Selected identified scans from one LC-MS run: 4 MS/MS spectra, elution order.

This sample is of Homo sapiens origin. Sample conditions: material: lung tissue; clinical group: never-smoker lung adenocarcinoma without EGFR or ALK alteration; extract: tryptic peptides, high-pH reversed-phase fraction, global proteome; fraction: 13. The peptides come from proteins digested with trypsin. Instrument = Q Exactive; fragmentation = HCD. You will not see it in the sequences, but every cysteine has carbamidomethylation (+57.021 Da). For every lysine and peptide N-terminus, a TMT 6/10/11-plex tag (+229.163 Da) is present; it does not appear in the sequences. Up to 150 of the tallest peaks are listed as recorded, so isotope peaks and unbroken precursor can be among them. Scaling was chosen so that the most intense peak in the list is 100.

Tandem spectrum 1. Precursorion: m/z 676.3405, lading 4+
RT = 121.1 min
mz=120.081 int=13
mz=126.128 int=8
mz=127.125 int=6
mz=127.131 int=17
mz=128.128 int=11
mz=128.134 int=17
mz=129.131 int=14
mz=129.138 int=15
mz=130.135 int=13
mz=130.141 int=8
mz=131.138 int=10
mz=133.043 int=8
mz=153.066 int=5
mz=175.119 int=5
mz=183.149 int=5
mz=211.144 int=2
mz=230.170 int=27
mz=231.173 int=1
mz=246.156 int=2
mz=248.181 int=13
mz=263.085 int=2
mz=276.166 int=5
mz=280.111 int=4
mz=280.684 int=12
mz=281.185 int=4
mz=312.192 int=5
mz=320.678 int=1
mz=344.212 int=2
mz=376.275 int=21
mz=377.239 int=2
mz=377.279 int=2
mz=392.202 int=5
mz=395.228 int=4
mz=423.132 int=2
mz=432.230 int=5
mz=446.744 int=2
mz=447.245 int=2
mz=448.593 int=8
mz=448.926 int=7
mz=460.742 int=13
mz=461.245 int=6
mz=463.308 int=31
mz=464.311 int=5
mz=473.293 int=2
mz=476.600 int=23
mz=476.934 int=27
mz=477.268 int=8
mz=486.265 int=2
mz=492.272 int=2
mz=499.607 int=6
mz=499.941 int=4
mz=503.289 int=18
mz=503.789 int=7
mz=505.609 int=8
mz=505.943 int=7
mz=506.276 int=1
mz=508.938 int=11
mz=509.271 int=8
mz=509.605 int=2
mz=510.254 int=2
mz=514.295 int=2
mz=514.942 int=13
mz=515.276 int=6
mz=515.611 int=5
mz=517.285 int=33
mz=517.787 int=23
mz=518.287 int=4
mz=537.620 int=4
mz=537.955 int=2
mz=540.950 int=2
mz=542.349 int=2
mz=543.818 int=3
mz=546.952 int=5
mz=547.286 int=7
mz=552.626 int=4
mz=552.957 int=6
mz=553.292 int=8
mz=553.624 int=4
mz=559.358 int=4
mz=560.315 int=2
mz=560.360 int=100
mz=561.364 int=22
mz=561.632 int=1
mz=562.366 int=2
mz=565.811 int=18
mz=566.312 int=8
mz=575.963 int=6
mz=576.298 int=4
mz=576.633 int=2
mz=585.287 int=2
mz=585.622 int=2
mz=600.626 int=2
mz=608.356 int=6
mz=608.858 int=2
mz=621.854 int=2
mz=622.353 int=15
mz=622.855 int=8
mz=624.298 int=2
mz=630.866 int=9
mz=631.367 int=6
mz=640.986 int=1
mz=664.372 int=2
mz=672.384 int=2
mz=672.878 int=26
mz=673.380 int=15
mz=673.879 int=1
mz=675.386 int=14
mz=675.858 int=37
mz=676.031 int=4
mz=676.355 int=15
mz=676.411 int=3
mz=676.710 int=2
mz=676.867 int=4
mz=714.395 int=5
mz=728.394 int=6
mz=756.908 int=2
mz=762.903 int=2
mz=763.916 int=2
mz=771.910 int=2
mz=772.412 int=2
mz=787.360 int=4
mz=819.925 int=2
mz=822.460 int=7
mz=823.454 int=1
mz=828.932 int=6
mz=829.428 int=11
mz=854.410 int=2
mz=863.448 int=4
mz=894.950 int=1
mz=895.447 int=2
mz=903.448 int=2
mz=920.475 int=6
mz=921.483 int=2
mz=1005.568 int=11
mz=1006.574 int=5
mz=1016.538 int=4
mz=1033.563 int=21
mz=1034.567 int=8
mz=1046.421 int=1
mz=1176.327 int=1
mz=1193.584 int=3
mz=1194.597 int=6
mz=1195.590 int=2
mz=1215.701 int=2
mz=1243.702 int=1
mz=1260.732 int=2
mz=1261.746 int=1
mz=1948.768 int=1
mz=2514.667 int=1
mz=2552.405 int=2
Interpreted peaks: 120.081 is immonium F, 126.128 is reporter ion, 127.125 is reporter ion, 127.131 is reporter ion, 128.128 is reporter ion, 128.134 is reporter ion, 129.131 is reporter ion, 129.138 is reporter ion, 130.135 is reporter ion, 130.141 is reporter ion, 131.138 is reporter ion, 133.043 is immonium C(cam), 183.149 is internal-LP-CO, 211.144 is internal-LP, 230.170 is tag ion, 231.173 is tag ion 13C, 280.684 is y3²⁺, 281.185 is y3²⁺ 13C, 376.275 is y1, 377.279 is y1 13C, 423.132 is internal-CFD, 432.230 is b5²⁺, 460.742 is b6²⁺, 461.245 is b6²⁺ 13C, 463.308 is y2, 464.311 is y2 13C, 517.285 is b7²⁺, 517.787 is b7²⁺ 13C, 518.287 is b7²⁺ 13C2, 542.349 is y3-H2O, 560.360 is y3, 561.364 is y3 13C, 562.366 is y3 13C2, 565.811 is b8²⁺, 566.312 is b8²⁺ 13C, 622.353 is b9²⁺, 622.855 is b9²⁺ 13C, 822.460 is y5, 903.448 is b6-NH3, 920.475 is b6, 921.483 is b6 13C, 1005.568 is a7, 1006.574 is a7 13C, 1016.538 is b7-NH3, 1033.563 is b7, 1034.567 is b7 13C, 1215.701 is a9, 1243.702 is b9
Potential peptides: {"YREANGLPIM(ox)ESNCFDPSK": "firm, 99%"}
Molecular formula: C111[13C]8H186N28[15N]2O37S2 | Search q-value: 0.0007 | Order not shown by the fragments: Y1-N5, M10-C14, F15-D16

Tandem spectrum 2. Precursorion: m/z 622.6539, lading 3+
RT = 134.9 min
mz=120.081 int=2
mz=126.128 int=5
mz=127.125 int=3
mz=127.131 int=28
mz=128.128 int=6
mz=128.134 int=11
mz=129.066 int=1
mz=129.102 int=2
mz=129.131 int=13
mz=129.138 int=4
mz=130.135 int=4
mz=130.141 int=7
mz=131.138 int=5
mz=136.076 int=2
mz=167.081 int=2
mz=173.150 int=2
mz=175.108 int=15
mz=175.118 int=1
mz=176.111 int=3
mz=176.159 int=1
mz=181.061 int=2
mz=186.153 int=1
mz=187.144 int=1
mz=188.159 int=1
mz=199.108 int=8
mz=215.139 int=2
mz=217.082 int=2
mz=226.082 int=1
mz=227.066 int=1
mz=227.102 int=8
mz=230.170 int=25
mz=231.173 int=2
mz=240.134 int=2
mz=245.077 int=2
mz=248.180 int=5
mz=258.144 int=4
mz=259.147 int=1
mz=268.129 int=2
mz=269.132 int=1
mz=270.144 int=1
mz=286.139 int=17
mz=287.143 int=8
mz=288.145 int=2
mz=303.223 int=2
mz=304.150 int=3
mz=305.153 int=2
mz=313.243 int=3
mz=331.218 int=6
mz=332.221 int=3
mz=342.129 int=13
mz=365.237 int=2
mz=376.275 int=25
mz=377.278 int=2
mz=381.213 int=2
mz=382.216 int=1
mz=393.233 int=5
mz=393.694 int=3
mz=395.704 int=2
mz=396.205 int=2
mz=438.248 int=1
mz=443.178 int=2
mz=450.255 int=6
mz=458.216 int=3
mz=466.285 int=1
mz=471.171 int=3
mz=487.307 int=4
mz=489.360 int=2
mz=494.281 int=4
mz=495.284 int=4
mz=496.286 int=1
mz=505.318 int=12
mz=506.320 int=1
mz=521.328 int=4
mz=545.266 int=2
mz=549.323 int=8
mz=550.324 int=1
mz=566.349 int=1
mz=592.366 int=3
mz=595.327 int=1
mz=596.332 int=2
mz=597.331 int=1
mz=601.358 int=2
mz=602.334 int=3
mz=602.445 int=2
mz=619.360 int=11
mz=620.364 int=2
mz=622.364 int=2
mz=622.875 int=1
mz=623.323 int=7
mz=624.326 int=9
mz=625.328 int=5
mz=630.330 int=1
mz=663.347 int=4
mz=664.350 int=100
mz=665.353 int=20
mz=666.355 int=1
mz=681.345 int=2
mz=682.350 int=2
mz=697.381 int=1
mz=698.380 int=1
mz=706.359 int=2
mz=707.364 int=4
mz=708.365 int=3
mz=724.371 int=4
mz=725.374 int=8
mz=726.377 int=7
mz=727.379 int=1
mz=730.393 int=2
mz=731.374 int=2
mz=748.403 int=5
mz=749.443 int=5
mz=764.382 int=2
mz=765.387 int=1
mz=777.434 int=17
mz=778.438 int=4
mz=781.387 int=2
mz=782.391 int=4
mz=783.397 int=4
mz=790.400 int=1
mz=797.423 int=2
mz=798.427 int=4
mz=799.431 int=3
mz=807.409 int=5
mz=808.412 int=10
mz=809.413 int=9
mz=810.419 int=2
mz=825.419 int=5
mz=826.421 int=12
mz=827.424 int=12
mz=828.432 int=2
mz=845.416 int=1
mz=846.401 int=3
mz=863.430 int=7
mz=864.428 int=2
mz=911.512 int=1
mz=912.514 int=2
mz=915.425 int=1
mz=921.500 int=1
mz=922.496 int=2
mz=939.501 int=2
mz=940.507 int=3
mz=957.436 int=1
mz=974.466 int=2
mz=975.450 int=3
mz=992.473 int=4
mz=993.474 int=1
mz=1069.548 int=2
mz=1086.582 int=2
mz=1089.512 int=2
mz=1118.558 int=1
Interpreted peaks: 126.128 is reporter ion, 127.125 is reporter ion, 127.131 is reporter ion, 128.128 is reporter ion, 128.134 is reporter ion, 129.131 is reporter ion, 129.138 is reporter ion, 130.135 is reporter ion, 130.141 is reporter ion, 131.138 is reporter ion, 136.076 is immonium Y, 199.108 is internal-PE-CO, 217.082 is internal-ED-CO, 227.066 is internal-ED-H2O, 227.102 is internal-PE, 230.170 is tag ion, 231.173 is tag ion 13C, 245.077 is internal-ED, 342.129 is internal-PED, 365.237 is a1, 376.275 is y1, 377.278 is y1 13C, 393.233 is b1, 450.255 is b2, 471.171 is internal-PEDE, 487.307 is y2-H2O, 505.318 is y2, 506.320 is y2 13C, 521.328 is a3, 545.266 is y7²⁺, 549.323 is b3, 550.324 is b3 13C, 602.334 is y3-NH3, 619.360 is y3, 620.364 is y3 13C, 664.350 is b4, 665.353 is b4 13C, 666.355 is b4 13C2, 730.393 is y4-H2O, 731.374 is y4-NH3, 748.403 is y4, 749.443 is a5, 777.434 is b5, 778.438 is b5 13C, 845.416 is y5-H2O, 846.401 is y5-NH3, 863.430 is y5, 864.428 is y5 13C, 974.466 is y6-H2O, 975.450 is y6-NH3, 992.473 is y6, 993.474 is y6 13C, 1118.558 is b8
Potential peptides: {"YGVDIPEDENEK": "firm, 99%"}
Molecular formula: C76[13C]8H130N16[15N]2O29 | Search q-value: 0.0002 | Order not shown by the fragments: none

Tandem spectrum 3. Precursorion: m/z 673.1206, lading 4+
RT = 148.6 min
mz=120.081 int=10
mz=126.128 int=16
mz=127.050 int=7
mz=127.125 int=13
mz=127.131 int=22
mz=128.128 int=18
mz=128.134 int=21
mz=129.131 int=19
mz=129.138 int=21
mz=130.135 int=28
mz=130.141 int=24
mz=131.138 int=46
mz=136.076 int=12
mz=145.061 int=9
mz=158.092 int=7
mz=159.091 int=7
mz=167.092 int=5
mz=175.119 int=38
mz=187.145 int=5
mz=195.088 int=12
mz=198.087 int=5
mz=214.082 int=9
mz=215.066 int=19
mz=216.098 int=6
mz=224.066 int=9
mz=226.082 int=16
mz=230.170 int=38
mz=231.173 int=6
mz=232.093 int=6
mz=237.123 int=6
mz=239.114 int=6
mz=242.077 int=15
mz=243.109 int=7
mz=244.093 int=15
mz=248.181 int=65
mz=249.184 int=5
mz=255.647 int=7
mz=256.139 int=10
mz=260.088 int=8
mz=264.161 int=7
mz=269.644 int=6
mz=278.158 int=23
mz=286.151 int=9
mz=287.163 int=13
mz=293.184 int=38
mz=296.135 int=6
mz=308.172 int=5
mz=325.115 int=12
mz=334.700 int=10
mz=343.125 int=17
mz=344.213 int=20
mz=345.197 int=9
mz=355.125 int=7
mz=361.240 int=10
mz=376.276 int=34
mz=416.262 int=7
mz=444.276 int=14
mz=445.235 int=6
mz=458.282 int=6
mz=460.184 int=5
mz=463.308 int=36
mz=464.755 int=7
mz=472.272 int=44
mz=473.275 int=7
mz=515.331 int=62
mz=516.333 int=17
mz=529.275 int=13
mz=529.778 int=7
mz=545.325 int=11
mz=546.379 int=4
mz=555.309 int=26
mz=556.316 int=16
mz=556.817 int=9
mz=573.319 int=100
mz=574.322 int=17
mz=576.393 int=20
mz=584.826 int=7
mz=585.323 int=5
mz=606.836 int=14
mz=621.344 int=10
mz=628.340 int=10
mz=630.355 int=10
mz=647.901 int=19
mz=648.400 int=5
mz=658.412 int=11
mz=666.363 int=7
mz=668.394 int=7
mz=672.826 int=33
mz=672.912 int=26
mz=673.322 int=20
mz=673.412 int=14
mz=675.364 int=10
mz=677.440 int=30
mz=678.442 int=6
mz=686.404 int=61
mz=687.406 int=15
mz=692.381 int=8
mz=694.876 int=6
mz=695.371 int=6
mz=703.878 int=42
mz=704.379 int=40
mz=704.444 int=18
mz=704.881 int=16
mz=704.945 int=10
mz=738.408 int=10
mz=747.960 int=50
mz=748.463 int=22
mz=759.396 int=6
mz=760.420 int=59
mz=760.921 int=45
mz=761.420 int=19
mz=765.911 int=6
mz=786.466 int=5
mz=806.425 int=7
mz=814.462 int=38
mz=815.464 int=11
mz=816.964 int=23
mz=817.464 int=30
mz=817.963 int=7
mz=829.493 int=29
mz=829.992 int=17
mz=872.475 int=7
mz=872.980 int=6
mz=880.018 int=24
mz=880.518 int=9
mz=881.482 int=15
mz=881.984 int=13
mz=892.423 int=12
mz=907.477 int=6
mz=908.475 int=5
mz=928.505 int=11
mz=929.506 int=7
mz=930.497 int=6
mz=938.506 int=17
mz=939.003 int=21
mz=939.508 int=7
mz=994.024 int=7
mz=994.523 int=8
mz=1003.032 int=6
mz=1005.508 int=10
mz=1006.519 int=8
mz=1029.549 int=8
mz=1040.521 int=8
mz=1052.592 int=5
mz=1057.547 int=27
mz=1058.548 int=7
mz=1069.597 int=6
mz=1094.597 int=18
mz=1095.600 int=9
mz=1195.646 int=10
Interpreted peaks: 126.128 is reporter ion, 127.125 is reporter ion, 127.131 is reporter ion, 128.128 is reporter ion, 128.134 is reporter ion, 129.131 is reporter ion, 129.138 is reporter ion, 130.135 is reporter ion, 130.141 is reporter ion, 131.138 is reporter ion, 158.092 is y1-NH3, 167.092 is internal-GH-CO, 175.119 is y1, 195.088 is internal-GH, 216.098 is internal-NE-CO, 226.082 is internal-NE-H2O, 230.170 is tag ion, 231.173 is tag ion 13C, 239.114 is internal-HT, 243.109 is internal-QN, 244.093 is internal-NE, 286.151 is y2-NH3, 296.135 is internal-GHT, 308.172 is internal-LGH, 344.213 is b1, 416.262 is y3, 444.276 is a2, 472.272 is b2, 473.275 is b2 13C, 515.331 is y4, 516.333 is y4 13C, 545.325 is a3, 555.309 is b3-H2O, 556.316 is b3-H2O 13C, 573.319 is b3, 574.322 is b3 13C, 606.836 is y10²⁺, 630.355 is y5, 658.412 is a4, 666.363 is y11-H2O²⁺, 668.394 is b4-H2O, 675.364 is y11²⁺, 686.404 is b4, 687.406 is b4 13C, 694.876 is y12-H2O²⁺, 695.371 is y12-NH3²⁺, 703.878 is y12²⁺, 704.379 is y12²⁺ 13C, 704.881 is y12²⁺ 13C2, 759.396 is y6, 760.420 is y13²⁺, 760.921 is y13²⁺ 13C, 761.420 is y13²⁺ 13C2, 786.466 is a5, 814.462 is b5, 815.464 is b5 13C, 816.964 is y14²⁺, 817.464 is y14²⁺ 13C, 817.963 is y14²⁺ 13C2, 872.475 is y15-H2O²⁺, 872.980 is y15-H2O²⁺ 13C, 881.482 is y15²⁺, 881.984 is y15²⁺ 13C, 928.505 is b6, 929.506 is b6 13C, 938.506 is y16²⁺, 939.003 is y16²⁺ 13C, 939.508 is y16²⁺ 13C2, 994.024 is y17-NH3²⁺, 994.523 is y17-NH3²⁺ 13C, 1029.549 is a7, 1040.521 is b7-NH3, 1057.547 is b7, 1058.548 is b7 13C, 1094.597 is y9-NH3, 1095.600 is y9-NH3 13C, 1195.646 is y10-NH3
Potential peptides: {"NQTLQNEILGHTPRVEDVLQR": "firm, 99%"}
Molecular formula: C112[13C]4H194N35[15N]O37 | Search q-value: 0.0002 | Order not shown by the fragments: T12-V15, L19-Q20

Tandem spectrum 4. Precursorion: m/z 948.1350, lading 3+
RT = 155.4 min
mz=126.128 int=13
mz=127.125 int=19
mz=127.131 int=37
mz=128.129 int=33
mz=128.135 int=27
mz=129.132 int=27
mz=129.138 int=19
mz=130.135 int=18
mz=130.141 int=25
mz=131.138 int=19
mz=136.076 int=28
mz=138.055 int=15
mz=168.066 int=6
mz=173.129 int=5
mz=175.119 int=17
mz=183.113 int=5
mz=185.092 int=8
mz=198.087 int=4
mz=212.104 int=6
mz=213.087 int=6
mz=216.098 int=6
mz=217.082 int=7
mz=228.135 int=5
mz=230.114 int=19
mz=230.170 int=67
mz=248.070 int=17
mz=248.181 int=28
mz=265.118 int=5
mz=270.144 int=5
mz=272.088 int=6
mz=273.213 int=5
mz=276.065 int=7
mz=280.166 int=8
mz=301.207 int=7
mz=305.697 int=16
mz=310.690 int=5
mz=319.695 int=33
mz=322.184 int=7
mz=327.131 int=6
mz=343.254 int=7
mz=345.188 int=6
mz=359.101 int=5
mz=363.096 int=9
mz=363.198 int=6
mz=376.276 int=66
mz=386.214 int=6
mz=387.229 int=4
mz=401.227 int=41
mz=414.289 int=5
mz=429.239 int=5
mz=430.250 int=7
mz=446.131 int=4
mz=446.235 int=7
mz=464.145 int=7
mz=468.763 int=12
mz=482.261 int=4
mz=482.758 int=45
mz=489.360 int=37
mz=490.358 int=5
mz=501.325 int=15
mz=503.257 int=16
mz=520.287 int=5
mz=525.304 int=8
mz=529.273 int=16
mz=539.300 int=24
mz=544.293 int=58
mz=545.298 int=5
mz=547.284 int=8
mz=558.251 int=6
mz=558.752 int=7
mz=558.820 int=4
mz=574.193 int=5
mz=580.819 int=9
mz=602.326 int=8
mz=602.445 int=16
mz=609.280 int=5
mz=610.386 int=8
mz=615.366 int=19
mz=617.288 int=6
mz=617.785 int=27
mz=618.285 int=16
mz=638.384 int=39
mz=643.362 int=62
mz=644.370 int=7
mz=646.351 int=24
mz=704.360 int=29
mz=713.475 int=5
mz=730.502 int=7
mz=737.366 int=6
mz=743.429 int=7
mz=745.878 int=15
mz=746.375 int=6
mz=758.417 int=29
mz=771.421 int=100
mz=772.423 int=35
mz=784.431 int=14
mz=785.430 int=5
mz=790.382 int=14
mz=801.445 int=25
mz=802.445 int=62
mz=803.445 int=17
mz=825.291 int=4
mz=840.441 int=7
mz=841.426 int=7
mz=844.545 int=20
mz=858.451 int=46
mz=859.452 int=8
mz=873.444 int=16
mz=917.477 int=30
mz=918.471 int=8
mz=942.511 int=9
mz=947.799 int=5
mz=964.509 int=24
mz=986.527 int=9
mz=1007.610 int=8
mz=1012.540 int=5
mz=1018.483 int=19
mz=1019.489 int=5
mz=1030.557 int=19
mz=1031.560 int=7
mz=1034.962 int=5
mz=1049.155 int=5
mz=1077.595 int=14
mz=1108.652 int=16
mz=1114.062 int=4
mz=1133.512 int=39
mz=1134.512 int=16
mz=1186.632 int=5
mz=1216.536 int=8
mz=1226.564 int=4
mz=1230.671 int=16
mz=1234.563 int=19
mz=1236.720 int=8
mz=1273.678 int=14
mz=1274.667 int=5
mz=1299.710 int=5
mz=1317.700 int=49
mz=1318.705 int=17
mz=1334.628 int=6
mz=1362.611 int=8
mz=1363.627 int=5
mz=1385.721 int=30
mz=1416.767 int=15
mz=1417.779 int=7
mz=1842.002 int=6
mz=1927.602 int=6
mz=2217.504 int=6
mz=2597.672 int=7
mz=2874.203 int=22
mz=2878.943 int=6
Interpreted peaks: 126.128 is reporter ion, 127.125 is reporter ion, 127.131 is reporter ion, 128.129 is reporter ion, 128.135 is reporter ion, 129.132 is reporter ion, 129.138 is reporter ion, 130.135 is reporter ion, 130.141 is reporter ion, 131.138 is reporter ion, 175.119 is y1, 230.170 is tag ion, 273.213 is a1, 301.207 is b1, 345.188 is y3-H2O, 363.096 is internal-SCD, 363.198 is y3, 430.250 is b2, 446.235 is y4-CH4SO, 464.145 is internal-SCDT, 544.293 is b3, 545.298 is b3 13C, 547.284 is y5-CH4SO, 615.366 is a4, 643.362 is b4, 644.370 is b4 13C, 646.351 is y6-CH4SO, 743.429 is a5, 771.421 is b5, 772.423 is b5 13C, 802.445 is y8-CH4SO, 803.445 is y8-CH4SO 13C, 840.441 is b6-H2O, 841.426 is b6-NH3, 858.451 is b6, 859.452 is b6 13C, 1018.483 is b7, 1019.489 is b7 13C, 1030.557 is y10-CH4SO, 1031.560 is y10-CH4SO 13C, 1133.512 is b8, 1134.512 is b8 13C, 1230.671 is y12-CH4SO, 1234.563 is b9, 1317.700 is y13-CH4SO, 1318.705 is y13-CH4SO 13C, 1334.628 is a10, 1362.611 is b10, 1416.767 is y14-CH4SO, 1417.779 is y14-CH4SO 13C
Potential peptides: {"AENVQSCDTQVSSLLDGVVTM(ox)TSR": "good, 90%"}
Molecular formula: C112[13C]4H197N32[15N]O45S2 | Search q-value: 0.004 | Order not shown by the fragments: V11-M21, T22-S23